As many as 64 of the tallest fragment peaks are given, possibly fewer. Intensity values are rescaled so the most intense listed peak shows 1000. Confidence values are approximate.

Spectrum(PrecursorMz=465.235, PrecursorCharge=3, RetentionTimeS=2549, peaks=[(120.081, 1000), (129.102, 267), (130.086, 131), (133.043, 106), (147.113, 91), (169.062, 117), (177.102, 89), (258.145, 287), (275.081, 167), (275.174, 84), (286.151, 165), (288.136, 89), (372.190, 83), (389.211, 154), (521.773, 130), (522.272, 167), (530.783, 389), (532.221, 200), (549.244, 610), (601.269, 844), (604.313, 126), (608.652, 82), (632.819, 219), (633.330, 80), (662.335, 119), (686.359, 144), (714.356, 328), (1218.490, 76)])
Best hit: EGFERLIC(+57.02)NQK
Estimated probability: 0.99
Close rivals: none found
Elemental formula: C59H96N18O19S
Theoretical neutral mass: 1392.6820 Da
Intensity explained: 91%
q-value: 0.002
Protein's organism: Homo sapiens
Annotated peaks: 120.081 = immonium F; 601.269 = b_5-H2O; 549.244 = y_4; 530.783 = y_8++; 714.356 = b_6-H2O; 258.145 = y_2-NH3; 129.102 = y_1-H2O; 632.819 = y_10++; 532.221 = y_4-NH3; 522.272 = y_8-NH3++; 275.081 = int C(+57.02)N; 286.151 = int ER; 389.211 = y_3; 130.086 = y_1-NH3; 521.773 = y_8-H2O++; 604.313 = y_9++; 662.335 = y_5; 169.062 = b_2-H2O; 133.043 = immonium C(cam); 147.113 = y_1; 275.174 = y_2; 372.190 = y_3-NH3

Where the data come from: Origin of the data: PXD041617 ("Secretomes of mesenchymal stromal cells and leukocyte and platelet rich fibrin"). Taxonomy: Homo sapiens. Sample details: material: L-PRF conditioned medium; extract: conditioned medium, 3 kDa ultrafiltration. Enzymatic digestion was performed using trypsin. The peptide ions were fragmented by HCD; the mass spectrometer was LTQ Orbitrap Elite.